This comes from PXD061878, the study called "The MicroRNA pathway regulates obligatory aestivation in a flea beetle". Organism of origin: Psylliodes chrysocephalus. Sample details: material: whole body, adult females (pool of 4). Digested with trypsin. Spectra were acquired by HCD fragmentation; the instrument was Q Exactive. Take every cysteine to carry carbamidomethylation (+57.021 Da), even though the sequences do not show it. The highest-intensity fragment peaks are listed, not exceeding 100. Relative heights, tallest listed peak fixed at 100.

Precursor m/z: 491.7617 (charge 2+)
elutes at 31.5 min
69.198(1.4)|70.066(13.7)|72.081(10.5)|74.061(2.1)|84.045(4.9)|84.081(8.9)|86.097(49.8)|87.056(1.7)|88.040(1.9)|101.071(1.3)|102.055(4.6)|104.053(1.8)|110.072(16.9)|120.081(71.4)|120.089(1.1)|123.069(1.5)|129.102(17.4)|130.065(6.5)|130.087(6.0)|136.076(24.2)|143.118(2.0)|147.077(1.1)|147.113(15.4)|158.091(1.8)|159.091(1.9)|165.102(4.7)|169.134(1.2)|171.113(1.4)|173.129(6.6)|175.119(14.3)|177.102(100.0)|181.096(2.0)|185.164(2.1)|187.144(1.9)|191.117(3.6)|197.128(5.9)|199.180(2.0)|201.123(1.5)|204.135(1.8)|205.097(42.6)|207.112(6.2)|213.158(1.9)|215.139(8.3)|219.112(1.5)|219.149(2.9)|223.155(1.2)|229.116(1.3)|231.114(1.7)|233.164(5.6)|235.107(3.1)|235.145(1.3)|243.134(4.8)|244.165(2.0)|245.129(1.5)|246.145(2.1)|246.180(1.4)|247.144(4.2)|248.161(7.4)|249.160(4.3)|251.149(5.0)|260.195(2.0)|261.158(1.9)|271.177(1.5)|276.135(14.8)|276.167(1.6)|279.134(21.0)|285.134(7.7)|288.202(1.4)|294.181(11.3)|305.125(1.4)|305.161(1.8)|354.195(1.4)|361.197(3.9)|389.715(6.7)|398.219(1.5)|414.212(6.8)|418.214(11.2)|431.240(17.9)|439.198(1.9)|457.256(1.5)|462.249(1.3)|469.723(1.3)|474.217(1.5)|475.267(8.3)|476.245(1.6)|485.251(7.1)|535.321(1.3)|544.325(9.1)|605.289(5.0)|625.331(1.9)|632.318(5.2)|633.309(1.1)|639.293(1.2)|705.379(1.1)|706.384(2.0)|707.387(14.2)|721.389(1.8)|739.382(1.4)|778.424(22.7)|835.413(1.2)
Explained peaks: 147.113: y1, 294.181: y2, 431.240: y3, 544.325: y4, 707.387: y5, 354.195: y5²⁺, 778.424: y6, 389.715: y6²⁺, 205.097: b2, 276.135: b3, 439.198: b4, 129.102: y1-H2O, 130.087: y1-NH3, 414.212: y3-NH3, 177.102: a2, 191.117: int(FA-CO), 207.112: int(AY-CO), 219.112: int(FA), 223.155: int(IH-CO), 235.107: int(AY), 251.149: int(IH), 285.134: int(HF), 398.219: int(IHF), 485.251: int(AYIH), 84.081: Imm-K-NH3, 86.097: Imm-L/I, 110.072: Imm-H, 120.081: Imm-F, 136.076: Imm-Y
Best match: GFAYIHFK (firm, 99%)
Molecular formula: C50H67N11O10 | Theoretical neutral mass: 981.5072 Da | Intensity explained: 67% | Cleavages seen: 6 of 7 | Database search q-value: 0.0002 | Species: Psylliodes chrysocephalus | Precursor neutral mass: 981.509 Da | Residues whose order the peaks leave open: G1-F2